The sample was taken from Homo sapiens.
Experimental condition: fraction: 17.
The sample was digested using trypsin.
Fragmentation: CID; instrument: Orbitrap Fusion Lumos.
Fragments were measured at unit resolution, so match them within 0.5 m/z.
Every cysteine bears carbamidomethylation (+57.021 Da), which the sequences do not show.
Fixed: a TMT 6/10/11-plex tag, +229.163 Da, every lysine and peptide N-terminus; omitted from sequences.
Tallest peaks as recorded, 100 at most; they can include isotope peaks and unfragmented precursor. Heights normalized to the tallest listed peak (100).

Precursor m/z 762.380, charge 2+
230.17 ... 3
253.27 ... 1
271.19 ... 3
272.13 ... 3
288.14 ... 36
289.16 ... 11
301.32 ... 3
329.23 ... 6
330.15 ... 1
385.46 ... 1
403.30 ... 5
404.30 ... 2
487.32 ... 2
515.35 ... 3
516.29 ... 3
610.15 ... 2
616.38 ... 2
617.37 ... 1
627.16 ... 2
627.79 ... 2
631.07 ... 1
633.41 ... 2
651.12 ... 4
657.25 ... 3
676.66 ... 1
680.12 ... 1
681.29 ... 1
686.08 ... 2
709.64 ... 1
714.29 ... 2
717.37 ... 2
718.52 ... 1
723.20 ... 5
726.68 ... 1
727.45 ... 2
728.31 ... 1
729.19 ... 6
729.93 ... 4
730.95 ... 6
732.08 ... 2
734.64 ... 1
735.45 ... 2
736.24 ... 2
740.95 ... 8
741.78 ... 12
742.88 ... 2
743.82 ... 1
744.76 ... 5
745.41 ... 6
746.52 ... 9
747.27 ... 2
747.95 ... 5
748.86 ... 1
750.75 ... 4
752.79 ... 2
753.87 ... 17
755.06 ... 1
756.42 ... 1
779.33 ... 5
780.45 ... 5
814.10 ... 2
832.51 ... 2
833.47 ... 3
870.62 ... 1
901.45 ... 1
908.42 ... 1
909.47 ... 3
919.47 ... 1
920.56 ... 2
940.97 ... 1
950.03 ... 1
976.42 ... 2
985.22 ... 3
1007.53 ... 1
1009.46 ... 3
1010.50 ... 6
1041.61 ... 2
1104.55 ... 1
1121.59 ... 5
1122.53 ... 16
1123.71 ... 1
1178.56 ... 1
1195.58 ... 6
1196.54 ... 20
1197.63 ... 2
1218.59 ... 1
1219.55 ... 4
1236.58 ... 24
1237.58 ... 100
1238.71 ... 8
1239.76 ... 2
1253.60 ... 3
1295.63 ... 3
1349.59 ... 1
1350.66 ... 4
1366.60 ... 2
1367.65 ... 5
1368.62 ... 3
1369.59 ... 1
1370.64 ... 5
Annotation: y2-NH3 271.19, y2 288.14, a1 301.32, b1 329.23, y3 403.30, b2 515.35, b3 616.38, b3 isotope 617.37, a4 717.37, b4 745.41, y7 779.33, b5 832.51, y9 1009.46, b8 1121.59, y10 1195.58, b9 1236.58
Proposed sequence: VWTESSSDDLR
Reliability: almost certain, 99%
Formula: C62[13C]4H103N16[15N]O24
Explained intensity: 23%
Cleavages seen: 7 of 10
From protein: Zinc finger transcription factor Trps1 (TRPS1, Q9UHF7)
Residues: 780-790
Organism: Homo sapiens
Order not shown by the fragments: S6-D8, L10-R11